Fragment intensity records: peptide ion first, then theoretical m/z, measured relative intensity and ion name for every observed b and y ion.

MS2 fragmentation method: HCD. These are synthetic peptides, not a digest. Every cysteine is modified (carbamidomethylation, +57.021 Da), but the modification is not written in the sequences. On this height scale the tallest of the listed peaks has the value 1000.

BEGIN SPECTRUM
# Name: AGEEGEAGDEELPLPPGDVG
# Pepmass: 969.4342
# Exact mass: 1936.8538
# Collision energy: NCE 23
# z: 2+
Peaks
(175.108,17) y2
(444.209,39) y5
(541.262,1000) y6
(751.398,113) y8
(816.301,28) b9
(864.483,43) y9
(945.343,29) b10
(1074.386,59) b11
(1187.470,143) b12
(1397.607,333) b14
END SPECTRUM

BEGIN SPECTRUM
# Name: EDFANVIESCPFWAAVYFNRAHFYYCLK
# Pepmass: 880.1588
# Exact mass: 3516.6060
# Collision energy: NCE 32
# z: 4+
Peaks
(147.113,160) y1
(245.077,708) b2
(260.197,161) y2
(392.145,499) b3
(420.228,349) y3
(463.182,188) b4
(577.225,281) b5
(583.291,334) y4
(629.313,53) y9(2+)
(676.294,452) b6
(746.354,299) y5
(759.869,195) y11(2+)
(785.051,295) y18(3+)
(789.378,175) b7
(838.394,172) y19(3+)
(841.401,495) y12(2+)
(890.935,434) y13(2+)
(893.423,233) y6
(926.454,686) y14(2+)
(961.972,1000) y15(2+)
(1055.012,746) y16(2+)
(1128.546,223) y17(2+)
(1177.072,986) y18(2+)
(1257.088,176) y19(2+)
(1257.620,265) y9
(1300.604,248) y20(2+)
(1365.125,210) y21(2+)
END SPECTRUM

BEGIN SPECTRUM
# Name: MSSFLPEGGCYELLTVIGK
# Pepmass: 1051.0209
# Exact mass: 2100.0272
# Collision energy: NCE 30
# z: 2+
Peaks
(147.113,63) y1
(204.134,390) y2
(219.080,236) b2
(306.112,246) b3
(317.218,385) y3
(416.287,182) y4
(453.180,266) b4
(517.334,268) y5
(566.264,163) b5
(630.419,164) y6
(663.317,10) b6
(743.503,154) y7
(768.392,811) y14(2+)
(824.934,105) y15(2+)
(872.545,71) y8
(1035.609,76) y9
(1195.639,42) y10
(1252.661,55) y11
(1309.682,225) y12
(1438.725,56) y13
(1535.777,1000) y14
(1648.861,40) y15
END SPECTRUM

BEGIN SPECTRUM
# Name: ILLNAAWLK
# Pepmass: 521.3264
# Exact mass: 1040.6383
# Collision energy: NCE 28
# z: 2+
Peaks
(147.113,32) y1
(227.175,399) b2
(260.197,32) y2
(340.259,21) b3
(408.242,25) y7(2+)
(446.276,64) y3
(454.302,8) b4
(464.784,21) y8(2+)
(517.313,63) y4
(525.340,6) b5
(588.350,105) y5
(596.377,3) b6
(702.393,358) y6
(782.456,7) b7
(815.477,1000) y7
(895.540,2) b8
(928.561,246) y8
END SPECTRUM